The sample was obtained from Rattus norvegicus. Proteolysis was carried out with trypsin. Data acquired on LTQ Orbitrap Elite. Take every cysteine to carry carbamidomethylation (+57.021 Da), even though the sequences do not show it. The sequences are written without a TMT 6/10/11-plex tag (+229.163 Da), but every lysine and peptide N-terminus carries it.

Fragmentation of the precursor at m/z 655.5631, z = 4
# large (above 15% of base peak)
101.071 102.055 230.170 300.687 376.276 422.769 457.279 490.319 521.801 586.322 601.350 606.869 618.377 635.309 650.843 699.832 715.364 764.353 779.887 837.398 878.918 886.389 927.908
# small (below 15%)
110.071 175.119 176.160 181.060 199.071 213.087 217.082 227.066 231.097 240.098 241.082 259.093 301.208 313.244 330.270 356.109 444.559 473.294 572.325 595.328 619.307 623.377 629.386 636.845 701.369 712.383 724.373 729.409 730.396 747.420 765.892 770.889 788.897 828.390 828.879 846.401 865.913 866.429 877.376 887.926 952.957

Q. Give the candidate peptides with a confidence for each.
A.
* AGKES[Phospho]EEEEEDTEQNK (prob. 99%)

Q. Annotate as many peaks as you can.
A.
101.071	imm. Q
102.055	imm. E
199.071	internal-DT-H2O
213.087	internal-TE-H2O
217.082	internal-DT
230.170	whole tag
231.097	internal-TE
241.082	internal-EE-H2O
259.093	internal-EE
301.208	b1
376.276	y1
422.769	b4++
457.279	b5-H3PO4++
473.294	y2-NH3
490.319	y2
521.801	b6-H3PO4++
586.322	b7-H3PO4++
601.350	y3-NH3
618.377	y3
635.309	b7++
650.843	b8-H3PO4++
699.832	b8++
715.364	b9-H3PO4++
729.409	y4-H2O
730.396	y4-NH3
747.420	y4
764.353	b9++
779.887	b10-H3PO4++
828.879	b10++
837.398	b11-H3PO4++
877.376	b11-H2O++
886.389	b11++
887.926	b12-H3PO4++
927.908	b12-H2O++